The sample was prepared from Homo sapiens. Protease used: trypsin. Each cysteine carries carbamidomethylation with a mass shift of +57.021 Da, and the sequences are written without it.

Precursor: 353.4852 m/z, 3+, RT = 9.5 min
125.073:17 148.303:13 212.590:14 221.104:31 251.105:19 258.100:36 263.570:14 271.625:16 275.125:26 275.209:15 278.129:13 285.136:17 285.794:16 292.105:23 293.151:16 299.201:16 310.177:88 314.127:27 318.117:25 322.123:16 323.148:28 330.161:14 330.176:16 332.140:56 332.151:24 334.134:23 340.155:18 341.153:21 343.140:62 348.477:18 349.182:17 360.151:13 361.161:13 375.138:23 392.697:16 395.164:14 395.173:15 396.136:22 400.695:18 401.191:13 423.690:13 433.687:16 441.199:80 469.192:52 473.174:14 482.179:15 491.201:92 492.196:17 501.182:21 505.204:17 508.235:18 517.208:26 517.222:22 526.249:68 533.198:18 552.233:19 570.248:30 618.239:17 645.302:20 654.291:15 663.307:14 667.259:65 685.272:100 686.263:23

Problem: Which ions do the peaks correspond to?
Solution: 310.177 (y2 +YK); 526.249 (y4 +TD); 663.307 (y5 +H); 400.695 (y6²⁺ +H); 396.136 (b3 +(pyro)-QM(ox)H); 533.198 (b4 +H); 375.138 (b6²⁺ +TD); 293.151 (y2-NH3); 508.235 (y4-H2O); 645.302 (y5-H2O); 323.148 (y5-H2O²⁺); 469.192 (b4-CH4SO); 258.100 (b4-H2O²⁺); 685.272 (b6-CH4SO); 332.151 (precursor-CH4SO³⁺); 491.201 (int HHTD); 517.208 (int HTDY)

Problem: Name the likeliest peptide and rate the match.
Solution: (pyro)-QM(ox)HHTDYK (very likely, 95%)